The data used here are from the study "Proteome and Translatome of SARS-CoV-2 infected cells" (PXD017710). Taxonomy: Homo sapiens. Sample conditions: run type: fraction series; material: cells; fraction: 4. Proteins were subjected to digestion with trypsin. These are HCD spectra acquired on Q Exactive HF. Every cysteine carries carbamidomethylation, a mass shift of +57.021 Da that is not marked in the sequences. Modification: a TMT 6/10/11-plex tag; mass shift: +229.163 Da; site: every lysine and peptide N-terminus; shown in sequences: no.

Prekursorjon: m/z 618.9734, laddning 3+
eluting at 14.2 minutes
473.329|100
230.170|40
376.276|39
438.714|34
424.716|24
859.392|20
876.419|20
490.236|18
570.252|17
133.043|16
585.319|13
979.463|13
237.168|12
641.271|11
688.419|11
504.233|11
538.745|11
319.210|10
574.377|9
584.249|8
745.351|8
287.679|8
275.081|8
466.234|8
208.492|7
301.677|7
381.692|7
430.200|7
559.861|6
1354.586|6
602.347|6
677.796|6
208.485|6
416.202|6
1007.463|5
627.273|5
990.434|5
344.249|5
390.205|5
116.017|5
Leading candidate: RSECNMCNTPK
Match confidence: almost certain
Molecular formula: C68[13C]8H129N21[15N]2O24S3
Precursor mass error: +1.7 ppm
Cleavages seen: 8 of 10
Protein's organism: Homo sapiens
Order not shown by the fragments: R1-E3
Assigned peaks: y1 (376.276); y2 (473.329); y2^2 (237.168); y3 (574.377); y4 (688.419); b3 (602.347); b3^2 (301.677); b4^2 (381.692); b5 (876.419); b5^2 (438.714); b6 (1007.463); b6^2 (504.233); b7^2 (584.249); b8^2 (641.271); b3-17 (585.319); b4-17 (745.351); b5-17 (859.392); b5-17^2 (430.200); b6-17 (990.434); a6 (979.463); CN internal (275.081); immonium C(cam) (133.043); tag ion (230.170)